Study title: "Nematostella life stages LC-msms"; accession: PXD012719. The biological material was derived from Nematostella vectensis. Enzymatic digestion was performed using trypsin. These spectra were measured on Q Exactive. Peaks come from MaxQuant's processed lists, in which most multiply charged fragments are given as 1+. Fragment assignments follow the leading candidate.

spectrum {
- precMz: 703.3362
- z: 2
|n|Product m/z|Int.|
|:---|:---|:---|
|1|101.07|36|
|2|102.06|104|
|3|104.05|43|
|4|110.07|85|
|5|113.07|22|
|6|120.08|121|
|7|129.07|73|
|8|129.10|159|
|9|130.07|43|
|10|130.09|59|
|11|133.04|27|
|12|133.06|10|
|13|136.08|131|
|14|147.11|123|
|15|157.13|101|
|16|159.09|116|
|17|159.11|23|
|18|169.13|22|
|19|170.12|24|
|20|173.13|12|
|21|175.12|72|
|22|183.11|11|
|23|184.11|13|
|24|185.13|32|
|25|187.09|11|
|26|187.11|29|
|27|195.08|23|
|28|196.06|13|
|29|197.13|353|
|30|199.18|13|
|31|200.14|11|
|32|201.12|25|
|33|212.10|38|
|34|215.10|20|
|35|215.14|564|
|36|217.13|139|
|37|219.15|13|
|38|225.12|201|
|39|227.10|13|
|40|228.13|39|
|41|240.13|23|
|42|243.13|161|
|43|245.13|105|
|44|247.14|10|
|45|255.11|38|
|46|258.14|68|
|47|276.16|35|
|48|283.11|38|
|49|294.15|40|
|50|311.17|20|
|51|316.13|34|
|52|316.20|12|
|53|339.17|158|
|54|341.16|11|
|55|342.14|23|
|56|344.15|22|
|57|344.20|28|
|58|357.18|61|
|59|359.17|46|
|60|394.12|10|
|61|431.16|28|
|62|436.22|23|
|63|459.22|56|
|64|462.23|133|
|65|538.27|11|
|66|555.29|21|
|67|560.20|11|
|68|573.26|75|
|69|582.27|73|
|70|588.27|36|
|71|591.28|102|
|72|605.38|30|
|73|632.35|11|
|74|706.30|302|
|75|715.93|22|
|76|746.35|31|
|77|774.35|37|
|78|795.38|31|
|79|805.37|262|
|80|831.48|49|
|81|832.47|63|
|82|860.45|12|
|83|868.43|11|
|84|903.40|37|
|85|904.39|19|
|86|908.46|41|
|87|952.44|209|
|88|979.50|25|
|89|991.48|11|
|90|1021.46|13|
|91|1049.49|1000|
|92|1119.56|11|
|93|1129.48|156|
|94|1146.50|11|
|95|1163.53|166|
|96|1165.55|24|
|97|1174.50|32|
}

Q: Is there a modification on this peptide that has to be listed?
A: Negative.

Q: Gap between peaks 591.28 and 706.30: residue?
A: Observed difference: 115.02. Matching residue: aspartate (D). Residue mass: 115.03.

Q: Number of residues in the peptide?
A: The peptide is 11 residues long.

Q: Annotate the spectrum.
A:
y1 +K 147.11
y2 +E 276.16
y3 +W 462.23
y4 +E 591.28
y5 +D 706.30
y6 +V 805.37
y7 +F 952.44
y8 +P 1049.49
y9 +N 1163.53
y9 2+ 582.27
b2 +EI 243.13
b3 +N 357.18
y1-H2O 129.10
y1-NH3 130.09
y2-H2O 258.14
y4-H2O 573.26
y9-NH3 1146.50
b2-H2O 225.12
b3-H2O 339.17
b4-H2O 436.22
a1 102.06
a2 215.14
internal NP-CO 184.11
internal VD-CO 187.11
internal IN-CO 200.14
internal NP 212.10
internal VD 215.10
internal PF-CO 217.13
internal FV-CO 219.15
internal IN 228.13
internal PF 245.13
internal FV 247.14
internal EW 316.13
internal VDE 344.15
internal PFV 344.20
internal NPF 359.17
internal DEW 431.16
internal PFVD 459.22
internal DEWE 560.20
internal PFVDE 588.27
internal PFVDEW 774.35
imm F 120.08
imm W 159.09

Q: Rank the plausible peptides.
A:
1) EINPFVDEWEK	0.99

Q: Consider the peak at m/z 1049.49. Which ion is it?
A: The ion y8 accounts for m/z 1049.49: the last 8 residues (PFVDEWEK), charge 1+.

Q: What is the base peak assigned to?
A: The signal at m/z 1049.49 is annotated y8: the last 8 residues (PFVDEWEK), charge 1+.

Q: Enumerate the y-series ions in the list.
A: y1, y2, y3, y4, y5, y6, y7, y8 and y9.